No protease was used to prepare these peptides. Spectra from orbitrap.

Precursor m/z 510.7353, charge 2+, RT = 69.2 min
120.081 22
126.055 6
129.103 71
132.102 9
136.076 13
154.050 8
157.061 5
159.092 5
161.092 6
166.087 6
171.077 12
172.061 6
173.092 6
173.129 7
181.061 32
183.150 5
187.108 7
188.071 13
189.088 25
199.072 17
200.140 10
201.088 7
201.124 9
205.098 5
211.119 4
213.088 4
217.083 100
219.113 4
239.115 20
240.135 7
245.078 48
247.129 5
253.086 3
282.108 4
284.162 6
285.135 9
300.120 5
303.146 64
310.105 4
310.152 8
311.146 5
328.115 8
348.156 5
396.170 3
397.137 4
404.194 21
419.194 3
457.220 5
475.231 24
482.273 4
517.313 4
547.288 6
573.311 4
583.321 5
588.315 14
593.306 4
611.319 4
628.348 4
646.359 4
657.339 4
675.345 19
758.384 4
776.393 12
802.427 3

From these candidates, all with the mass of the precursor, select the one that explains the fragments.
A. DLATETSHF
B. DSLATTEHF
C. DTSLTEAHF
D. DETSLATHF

DETSLATHF, listed as D. Ion types: b and y; matched: 2 for A, 2 for B, 3 for C and 8 for D.

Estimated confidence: firm, 99%
Fragment assignments:
* 120.081 = Imm-F
* 161.092 = internal TS-CO
* 166.087 = y1
* 171.077 = internal TS-H2O
* 173.092 = internal AT
* 173.129 = internal SL-CO
* 189.088 = internal TS
* 201.124 = internal SL
* 211.119 = internal TH-CO
* 217.083 = a2
* 239.115 = internal TH
* 245.078 = b2
* 285.135 = y2-H2O
* 303.146 = y2
* 310.152 = internal ATH
* 328.115 = b3-H2O
* 404.194 = y3
* 419.194 = b8-H2O^2
* 457.220 = y4-H2O
* 475.231 = y4
* 588.315 = y5
* 657.339 = y6-H2O
* 675.345 = y6
* 758.384 = y7-H2O
* 776.393 = y7